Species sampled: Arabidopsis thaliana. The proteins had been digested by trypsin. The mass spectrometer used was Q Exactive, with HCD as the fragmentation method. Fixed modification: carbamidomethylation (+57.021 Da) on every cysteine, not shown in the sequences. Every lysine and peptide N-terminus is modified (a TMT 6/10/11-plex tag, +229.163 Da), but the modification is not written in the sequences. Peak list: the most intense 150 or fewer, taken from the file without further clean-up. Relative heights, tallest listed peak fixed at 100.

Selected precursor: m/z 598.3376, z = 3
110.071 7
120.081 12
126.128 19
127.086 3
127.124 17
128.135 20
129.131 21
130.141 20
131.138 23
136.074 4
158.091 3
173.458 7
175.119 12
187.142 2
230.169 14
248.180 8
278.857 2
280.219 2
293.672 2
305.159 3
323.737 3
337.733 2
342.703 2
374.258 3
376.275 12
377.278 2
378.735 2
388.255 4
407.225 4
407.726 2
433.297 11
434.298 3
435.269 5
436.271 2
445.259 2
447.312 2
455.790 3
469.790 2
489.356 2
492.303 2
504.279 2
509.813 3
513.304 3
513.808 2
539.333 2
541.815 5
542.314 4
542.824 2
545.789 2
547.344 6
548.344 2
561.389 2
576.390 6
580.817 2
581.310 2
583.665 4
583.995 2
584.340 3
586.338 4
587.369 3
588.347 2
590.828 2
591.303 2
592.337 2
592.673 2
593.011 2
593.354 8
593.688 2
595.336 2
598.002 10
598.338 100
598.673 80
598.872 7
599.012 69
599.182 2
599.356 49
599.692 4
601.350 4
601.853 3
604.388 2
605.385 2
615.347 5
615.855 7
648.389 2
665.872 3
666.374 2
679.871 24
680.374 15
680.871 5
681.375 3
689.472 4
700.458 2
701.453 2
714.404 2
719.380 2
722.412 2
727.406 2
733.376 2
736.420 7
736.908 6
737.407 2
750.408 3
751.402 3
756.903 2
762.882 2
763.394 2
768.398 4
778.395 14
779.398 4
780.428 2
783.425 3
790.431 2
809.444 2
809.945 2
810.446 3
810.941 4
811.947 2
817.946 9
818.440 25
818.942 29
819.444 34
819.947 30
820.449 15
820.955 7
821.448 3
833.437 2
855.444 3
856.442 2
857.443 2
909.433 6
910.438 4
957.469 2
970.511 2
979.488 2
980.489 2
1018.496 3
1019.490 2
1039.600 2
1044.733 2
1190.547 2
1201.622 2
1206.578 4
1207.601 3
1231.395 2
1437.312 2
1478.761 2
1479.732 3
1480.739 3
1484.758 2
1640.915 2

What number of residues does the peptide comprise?
11 residues.

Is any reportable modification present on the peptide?
None to report.

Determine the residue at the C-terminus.
R, arginine.

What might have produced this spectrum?
KSTYSGFELFR
Estimated probability: 0.99

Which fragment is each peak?
immonium F 120.081 | tag reporter 126.128 | tag reporter 127.124 | tag reporter 128.135 | tag reporter 129.131 | tag reporter 130.141 | tag reporter 131.138 | immonium Y 136.074 | y1-NH3 158.091 | y1 175.119 | whole tag 230.169 | y2-NH3 305.159 | b2 2+ 337.733 | b3 2+ 388.255 | y3 435.269 | y3 M+1 436.271 | b4 2+ 469.790 | b5 2+ 513.304 | b5 2+ M+1 513.808 | b6 2+ 541.815 | b6 2+ M+1 542.314 | precursor-H2O 3+ 592.337 | precursor-H2O 3+ M+1 592.673 | precursor-H2O 3+ M+2 593.011 | precursor 3+ 598.338 | precursor 3+ M+1 598.673 | precursor 3+ M+2 599.012 | b7 2+ 615.347 | b8 2+ 679.871 | b8 2+ M+1 680.374 | b8 2+ M+2 680.871 | b8 2+ M+3 681.375 | b9-H2O 2+ 727.406 | b9 2+ 736.420 | y6 768.398 | y7 855.444 | y7 M+1 856.442 | y7 M+2 857.443 | y8 1018.496 | y10 1206.578